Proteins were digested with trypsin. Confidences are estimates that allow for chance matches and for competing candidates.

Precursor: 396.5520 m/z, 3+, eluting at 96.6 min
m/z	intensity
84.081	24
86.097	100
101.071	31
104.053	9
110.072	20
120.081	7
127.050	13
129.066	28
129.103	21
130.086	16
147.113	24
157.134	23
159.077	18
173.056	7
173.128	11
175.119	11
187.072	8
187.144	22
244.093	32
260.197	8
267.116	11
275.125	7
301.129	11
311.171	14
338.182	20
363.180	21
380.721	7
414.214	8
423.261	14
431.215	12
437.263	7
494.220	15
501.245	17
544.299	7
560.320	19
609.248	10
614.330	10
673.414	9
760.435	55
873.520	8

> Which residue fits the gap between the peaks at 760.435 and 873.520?
Observed 113.085, residue mass 113.084, matched to leucine or isoleucine (L/I).

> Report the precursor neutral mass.
1186.634 Da = 3 × (m/z − 1.00728).

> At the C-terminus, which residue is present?
Lysine, symbol K.

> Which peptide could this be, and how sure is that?
- AGDAISLHYLK - 0.99

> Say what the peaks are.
{"84.081": "immonium K-NH3", "86.097": "immonium L/I", "101.071": "a2", "110.072": "immonium H", "129.066": "b2", "129.103": "y1-H2O", "130.086": "y1-NH3", "147.113": "y1", "159.077": "internal-DA-CO", "173.056": "internal-GD", "187.072": "internal-DA", "244.093": "b3", "260.197": "y2", "301.129": "internal-HY", "338.182": "internal-SLH", "380.721": "y6++", "414.214": "internal-LHY", "423.261": "y3", "437.263": "y7++", "501.245": "internal-SLHY", "560.320": "y4", "760.435": "y6", "873.520": "y7"}
Probable co-eluting peptide: HHGVIETSLDMGMR (4+, m/z 396.44): y1 175.119, b2 275.125, y3 363.180, b4 431.215, y4 494.220, b5 544.299, y5 609.248